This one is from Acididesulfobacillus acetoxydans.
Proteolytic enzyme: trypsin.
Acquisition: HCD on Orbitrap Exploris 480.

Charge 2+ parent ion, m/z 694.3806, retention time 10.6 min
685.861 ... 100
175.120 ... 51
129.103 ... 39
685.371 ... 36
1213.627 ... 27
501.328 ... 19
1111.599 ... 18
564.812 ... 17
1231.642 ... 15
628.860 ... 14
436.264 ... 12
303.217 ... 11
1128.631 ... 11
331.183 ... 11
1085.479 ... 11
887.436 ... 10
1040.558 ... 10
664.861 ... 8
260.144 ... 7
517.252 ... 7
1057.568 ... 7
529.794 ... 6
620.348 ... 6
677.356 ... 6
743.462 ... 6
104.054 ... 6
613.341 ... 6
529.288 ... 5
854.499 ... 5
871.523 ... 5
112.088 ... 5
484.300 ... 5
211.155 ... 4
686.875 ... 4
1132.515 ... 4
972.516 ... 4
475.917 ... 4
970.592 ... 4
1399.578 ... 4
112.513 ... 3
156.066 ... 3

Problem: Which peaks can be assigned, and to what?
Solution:
y1 +R	175.120
y4 +GLR	501.328
y6 +IE	743.462
y7 +Q	871.523
y7^2	436.264
y9 +GE	1057.568
y9^2	529.288
y10 +A	1128.631
y10^2	564.812
y11^2 +K	628.860
b2 +MK	260.144
b3 +A	331.183
b5 +GE	517.252
b8 +QIE	887.436
b11 +GLR	1213.627
y4-17	484.300
y5-17	613.341
y7-17	854.499
y9-17	1040.558
y10-17	1111.599
y11-17^2	620.348
prec-18^2	685.371
prec-17^2	685.861
M immonium	104.054
R-17 immonium	112.088
y9^2 iso1	529.794

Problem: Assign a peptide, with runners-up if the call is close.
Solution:
1. MKAGEQIEGLRR [very high, 99%]